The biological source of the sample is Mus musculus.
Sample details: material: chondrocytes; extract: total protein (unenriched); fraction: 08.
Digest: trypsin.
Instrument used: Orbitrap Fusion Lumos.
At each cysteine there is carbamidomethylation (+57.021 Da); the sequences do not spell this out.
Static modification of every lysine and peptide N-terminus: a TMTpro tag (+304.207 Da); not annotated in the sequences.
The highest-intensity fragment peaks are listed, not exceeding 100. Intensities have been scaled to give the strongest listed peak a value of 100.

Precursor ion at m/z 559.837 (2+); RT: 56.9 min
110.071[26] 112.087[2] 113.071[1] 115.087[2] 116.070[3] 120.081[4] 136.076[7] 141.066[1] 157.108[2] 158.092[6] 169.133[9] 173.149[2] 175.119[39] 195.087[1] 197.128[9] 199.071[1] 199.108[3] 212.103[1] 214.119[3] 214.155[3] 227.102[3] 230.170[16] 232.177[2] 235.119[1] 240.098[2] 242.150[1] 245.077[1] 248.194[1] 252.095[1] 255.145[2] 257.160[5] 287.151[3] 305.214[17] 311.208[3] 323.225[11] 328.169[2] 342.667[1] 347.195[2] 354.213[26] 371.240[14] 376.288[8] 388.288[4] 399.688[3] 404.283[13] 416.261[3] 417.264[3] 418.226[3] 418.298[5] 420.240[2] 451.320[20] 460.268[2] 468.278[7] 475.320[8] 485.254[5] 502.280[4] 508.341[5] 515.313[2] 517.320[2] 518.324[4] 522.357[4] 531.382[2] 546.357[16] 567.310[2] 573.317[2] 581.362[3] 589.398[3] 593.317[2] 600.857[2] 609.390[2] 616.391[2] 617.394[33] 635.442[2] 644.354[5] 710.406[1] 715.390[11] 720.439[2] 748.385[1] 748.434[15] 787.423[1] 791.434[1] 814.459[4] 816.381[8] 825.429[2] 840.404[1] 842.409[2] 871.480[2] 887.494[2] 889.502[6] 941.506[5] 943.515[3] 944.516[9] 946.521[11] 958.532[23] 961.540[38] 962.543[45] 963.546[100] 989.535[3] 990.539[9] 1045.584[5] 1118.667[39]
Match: VAAAMPVR (almost certain)
Elemental formula: C43[13C]7H88N12[15N]2O12S
Theoretical neutral mass: 1117.6602 Da
Backbone bonds with an ion: 6 of 7
Neutral mass: 1117.659 Da
Ions assigned: 1118.667: precursor, 175.119: y1, 617.394: b4, 354.213: y3-NH3, 305.214: tag ion, 546.357: b3, 748.434: b5, 371.240: y3, 404.283: b1, 715.390: y7, 475.320: b2, 376.288: a1, 158.092: y1-NH3, 644.354: y6, 485.254: y4-NH3, 257.160: y2-NH3, 502.280: y4, 214.119: internal-AAA, 589.398: a4, 573.317: y5, 112.087: imm(R-NH3), 720.439: a5, 328.169: internal-MPV, 157.108: y1-H2O